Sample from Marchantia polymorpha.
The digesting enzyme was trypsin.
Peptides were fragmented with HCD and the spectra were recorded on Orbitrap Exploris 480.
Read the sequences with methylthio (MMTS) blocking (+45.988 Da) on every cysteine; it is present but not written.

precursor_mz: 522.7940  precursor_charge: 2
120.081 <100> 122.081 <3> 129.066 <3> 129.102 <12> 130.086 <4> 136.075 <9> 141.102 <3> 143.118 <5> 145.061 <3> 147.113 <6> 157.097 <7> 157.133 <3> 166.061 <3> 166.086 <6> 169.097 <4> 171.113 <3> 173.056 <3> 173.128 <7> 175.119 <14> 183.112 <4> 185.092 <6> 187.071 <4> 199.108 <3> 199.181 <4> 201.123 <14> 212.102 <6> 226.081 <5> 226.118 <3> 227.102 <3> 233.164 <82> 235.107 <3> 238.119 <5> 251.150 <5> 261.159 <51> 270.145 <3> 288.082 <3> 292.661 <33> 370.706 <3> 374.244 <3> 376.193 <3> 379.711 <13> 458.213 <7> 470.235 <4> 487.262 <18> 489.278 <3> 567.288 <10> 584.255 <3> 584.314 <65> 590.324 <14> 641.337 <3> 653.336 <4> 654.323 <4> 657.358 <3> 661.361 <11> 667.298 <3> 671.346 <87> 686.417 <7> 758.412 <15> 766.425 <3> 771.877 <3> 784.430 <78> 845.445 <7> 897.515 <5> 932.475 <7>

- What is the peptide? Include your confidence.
  FLISPPSQR, probability 99%

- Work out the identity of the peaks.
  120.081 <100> [Imm-F] 122.081 <3> [n/a] 129.066 <3> [n/a] 129.102 <12> [n/a] 130.086 <4> [n/a] 136.075 <9> [n/a] 141.102 <3> [n/a] 143.118 <5> [n/a] 145.061 <3> [n/a] 147.113 <6> [n/a] 157.097 <7> [SP-CO internal] 157.133 <3> [n/a] 166.061 <3> [n/a] 166.086 <6> [n/a] 169.097 <4> [n/a] 171.113 <3> [n/a] 173.056 <3> [n/a] 173.128 <7> [IS-CO internal] 175.119 <14> [y1] 183.112 <4> [IS-H2O internal] 185.092 <6> [SP internal] 187.071 <4> [n/a] 199.108 <3> [n/a] 199.181 <4> [n/a] 201.123 <14> [IS internal] 212.102 <6> [n/a] 226.081 <5> [n/a] 226.118 <3> [n/a] 227.102 <3> [n/a] 233.164 <82> [a2] 235.107 <3> [n/a] 238.119 <5> [n/a] 251.150 <5> [n/a] 261.159 <51> [b2] 270.145 <3> [n/a] 288.082 <3> [n/a] 292.661 <33> [y5++] 370.706 <3> [n/a] 374.244 <3> [b3] 376.193 <3> [n/a] 379.711 <13> [n/a] 458.213 <7> [n/a] 470.235 <4> [y4-NH3] 487.262 <18> [y4] 489.278 <3> [n/a] 567.288 <10> [y5-NH3] 584.255 <3> [n/a] 584.314 <65> [y5] 590.324 <14> [n/a] 641.337 <3> [n/a] 653.336 <4> [y6-H2O] 654.323 <4> [y6-NH3] 657.358 <3> [n/a] 661.361 <11> [n/a] 667.298 <3> [n/a] 671.346 <87> [y6] 686.417 <7> [n/a] 758.412 <15> [n/a] 766.425 <3> [y7-H2O] 771.877 <3> [n/a] 784.430 <78> [y7] 845.445 <7> [n/a] 897.515 <5> [y8] 932.475 <7> [n/a]

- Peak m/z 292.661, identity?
  Ion: y5++. m/z: 292.661. Corresponds to the last 5 residues (PPSQR), charge 2+.

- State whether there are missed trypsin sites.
  Missed cleavages: none.